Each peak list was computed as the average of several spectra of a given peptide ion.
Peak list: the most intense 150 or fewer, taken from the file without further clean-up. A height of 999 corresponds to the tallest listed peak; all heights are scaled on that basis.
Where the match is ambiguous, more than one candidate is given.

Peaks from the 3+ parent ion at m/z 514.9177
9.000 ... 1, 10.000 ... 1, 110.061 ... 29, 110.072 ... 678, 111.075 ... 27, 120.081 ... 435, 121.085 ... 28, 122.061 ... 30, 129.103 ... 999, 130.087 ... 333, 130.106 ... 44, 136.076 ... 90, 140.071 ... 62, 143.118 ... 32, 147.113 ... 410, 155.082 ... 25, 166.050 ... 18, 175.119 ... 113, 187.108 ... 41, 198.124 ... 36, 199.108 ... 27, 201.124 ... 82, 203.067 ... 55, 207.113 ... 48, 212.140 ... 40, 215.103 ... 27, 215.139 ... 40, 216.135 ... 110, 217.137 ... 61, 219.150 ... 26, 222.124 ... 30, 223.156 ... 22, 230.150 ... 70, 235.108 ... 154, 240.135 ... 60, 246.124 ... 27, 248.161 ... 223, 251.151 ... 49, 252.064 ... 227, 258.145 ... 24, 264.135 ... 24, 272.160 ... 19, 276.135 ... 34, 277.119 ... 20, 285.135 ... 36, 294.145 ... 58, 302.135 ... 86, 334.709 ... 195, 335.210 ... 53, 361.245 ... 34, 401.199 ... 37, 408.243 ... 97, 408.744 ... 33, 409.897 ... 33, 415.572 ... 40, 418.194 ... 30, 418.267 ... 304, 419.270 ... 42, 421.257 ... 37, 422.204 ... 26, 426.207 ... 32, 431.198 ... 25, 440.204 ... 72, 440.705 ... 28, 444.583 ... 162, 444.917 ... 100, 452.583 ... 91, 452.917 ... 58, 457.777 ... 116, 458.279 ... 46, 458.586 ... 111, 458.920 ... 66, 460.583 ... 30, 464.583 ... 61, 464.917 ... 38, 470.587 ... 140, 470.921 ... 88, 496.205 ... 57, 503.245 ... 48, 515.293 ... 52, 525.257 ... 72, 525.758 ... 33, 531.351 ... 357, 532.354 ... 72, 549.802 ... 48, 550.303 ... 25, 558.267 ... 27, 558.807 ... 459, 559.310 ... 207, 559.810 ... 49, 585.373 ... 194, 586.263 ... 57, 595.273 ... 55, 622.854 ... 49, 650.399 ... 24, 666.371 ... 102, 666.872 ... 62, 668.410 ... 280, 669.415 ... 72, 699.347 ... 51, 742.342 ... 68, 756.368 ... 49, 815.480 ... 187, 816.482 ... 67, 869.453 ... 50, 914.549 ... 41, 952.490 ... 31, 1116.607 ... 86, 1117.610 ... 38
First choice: MS(ph)KSDVFHLGLTK [almost certain]
Modifications: phosphorylation on S2; Formula: C65H108N17O22PS; Matched intensity: 66%; Backbone bonds with an ion: 10 of 12; Protein match: Uridine phosphorylase (udp, P12758); Order not shown by the fragments: M1-S2, S4-D5
Marked peaks: y1 (147.113); y2 (248.161); y3 (361.245); y4 (418.267); y5 (531.351); y6 (668.410); y6²⁺ (334.709); y7 (815.480); y7²⁺ (408.243); y8 (914.549); y8²⁺ (457.777); y10 (1116.607); y10²⁺ (558.807); y11²⁺ (622.854); y11³⁺ (415.572); y1-H2O (129.103); y1-NH3 (130.087); y2-H2O (230.150); y4-NH3²⁺ (201.124); y6-H2O (650.399); y10-H2O²⁺ (549.802); int DV-CO (187.108); int KS-H2O (198.124); int SD (203.067); int DV (215.103); int LT (215.139); int KS (216.135); int HL-CO (223.156); int HL (251.151); int GLT (272.160); int FH (285.135); int SDV (302.135); int HLGL (421.257); imm(H) (110.072); imm(F) (120.081); imm(H) M+1 (111.075); imm(F) M+1 (121.085); y1-H2O M+1 (130.106); y6²⁺ M+1 (335.210); y7²⁺ M+1 (408.744); y4 M+1 (419.270); y8²⁺ M+1 (458.279); y5 M+1 (532.354); y10-H2O²⁺ M+1 (550.303); y10²⁺ M+1 (559.310); y10²⁺ M+2 (559.810); y6 M+1 (669.415); y7 M+1 (816.482); y10 M+1 (1117.610)

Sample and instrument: Species: Escherichia coli. Which fragmentation method? HCD.